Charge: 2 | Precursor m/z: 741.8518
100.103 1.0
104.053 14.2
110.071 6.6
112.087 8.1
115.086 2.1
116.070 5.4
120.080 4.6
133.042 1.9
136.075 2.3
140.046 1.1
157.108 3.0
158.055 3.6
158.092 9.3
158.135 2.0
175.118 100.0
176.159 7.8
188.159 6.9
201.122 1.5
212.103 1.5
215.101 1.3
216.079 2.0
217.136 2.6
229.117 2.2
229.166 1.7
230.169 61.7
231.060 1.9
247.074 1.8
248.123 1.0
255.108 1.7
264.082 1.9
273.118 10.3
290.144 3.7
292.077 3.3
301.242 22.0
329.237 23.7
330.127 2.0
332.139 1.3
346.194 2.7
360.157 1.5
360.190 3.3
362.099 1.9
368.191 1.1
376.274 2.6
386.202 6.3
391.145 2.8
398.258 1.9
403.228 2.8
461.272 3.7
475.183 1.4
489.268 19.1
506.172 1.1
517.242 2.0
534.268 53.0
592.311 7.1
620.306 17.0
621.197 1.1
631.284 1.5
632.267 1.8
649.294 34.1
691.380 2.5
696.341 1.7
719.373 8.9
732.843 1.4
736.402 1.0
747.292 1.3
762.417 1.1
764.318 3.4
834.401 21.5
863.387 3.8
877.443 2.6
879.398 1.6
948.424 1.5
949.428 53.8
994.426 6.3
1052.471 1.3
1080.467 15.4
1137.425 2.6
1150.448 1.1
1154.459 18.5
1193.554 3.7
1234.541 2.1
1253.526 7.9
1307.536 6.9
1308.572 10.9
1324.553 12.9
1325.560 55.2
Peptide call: [TMT6plex]-VC[Carbamidomethyl]MVDDMLDR
Est. probability: 0.99
PTMs: a TMT 6/10/11-plex tag on the N-terminus and carbamidomethylation on C2; Precursor error: +0.7 ppm; Intensity explained: 78%; Bonds covered: 9 of 9; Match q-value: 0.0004; Source protein: Bifunctional purine biosynthesis protein ATIC (NEMVEDRAFT_v1g170139, A7SFU6); Position in protein: 289-298; Stretches of unproven order: none
Marked peaks:
* 104.053 = imm(M)
* 112.087 = imm(R-NH3)
* 133.042 = imm(C(cam))
* 157.108 = y1-H2O
* 158.092 = y1-NH3
* 175.118 = y1
* 201.122 = int. LD-CO
* 215.101 = int. VD
* 229.117 = int. LD
* 230.169 = intact tag
* 231.060 = int. DD
* 247.074 = int. DM
* 264.082 = int. C[Carbamidomethyl]M-CO
* 273.118 = y2-NH3
* 290.144 = y2
* 292.077 = int. C[Carbamidomethyl]M
* 301.242 = a1
* 329.237 = b1
* 330.127 = int. VDD
* 360.157 = int. DML
* 362.099 = int. DDM
* 386.202 = y3-NH3
* 391.145 = int. C[Carbamidomethyl]MV
* 403.228 = y3
* 461.272 = a2
* 475.183 = int. DDML
* 489.268 = b2
* 506.172 = int. C[Carbamidomethyl]MVD
* 517.242 = y4-NH3
* 534.268 = y4
* 592.311 = a3
* 620.306 = b3
* 631.284 = y5-H2O
* 632.267 = y5-NH3
* 649.294 = y5
* 691.380 = a4
* 719.373 = b4
* 732.843 = precursor-H2O^2+
* 747.292 = y6-NH3
* 764.318 = y6
* 834.401 = b5
* 863.387 = y7
* 949.428 = b6
* 994.426 = y8
* 1052.471 = a7
* 1080.467 = b7
* 1137.425 = y9-NH3
* 1154.459 = y9
* 1193.554 = b8
* 1308.572 = b9

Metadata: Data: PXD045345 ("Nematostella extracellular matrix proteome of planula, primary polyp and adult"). Sample origin: Nematostella vectensis. Sample details: material: decellularized mesoglea (extracellular matrix). Digestion of the proteins employed trypsin. Instrument of acquisition: Q Exactive.